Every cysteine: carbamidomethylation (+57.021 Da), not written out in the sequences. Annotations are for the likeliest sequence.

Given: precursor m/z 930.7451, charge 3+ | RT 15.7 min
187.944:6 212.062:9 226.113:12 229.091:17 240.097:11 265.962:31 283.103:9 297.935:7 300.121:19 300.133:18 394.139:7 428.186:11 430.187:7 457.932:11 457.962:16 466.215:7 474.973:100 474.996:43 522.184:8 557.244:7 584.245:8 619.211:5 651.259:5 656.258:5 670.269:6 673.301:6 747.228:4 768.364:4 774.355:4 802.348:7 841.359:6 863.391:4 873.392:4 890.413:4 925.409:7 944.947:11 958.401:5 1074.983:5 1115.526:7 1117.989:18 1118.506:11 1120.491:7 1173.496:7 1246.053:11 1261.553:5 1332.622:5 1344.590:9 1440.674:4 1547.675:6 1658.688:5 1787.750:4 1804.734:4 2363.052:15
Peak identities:
b2: 229.091
b3-NH3: 283.103
b3: 300.133
b4: 428.186
y4-NH3: 430.187
y12-NH3^2+: 673.301
y20^2+: 1117.989
y21-NH3^2+: 1173.496
y22^2+: 1246.053
y11: 1261.553
y12-H2O: 1344.590
b15: 1658.688
y21: 2363.052
Call: NNAQQGSQQEQNTTENKAEENKDNA, probability 0.90
PTMs: none
Theoretical neutral mass: 2789.2084 Da
Precursor error: +1.8 ppm
Cleavages seen: 6 of 24
Neutral mass: 2789.213 Da
Residues the ladder does not order: G6-T14, N16-A25

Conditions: The proteins underwent trypsin digestion.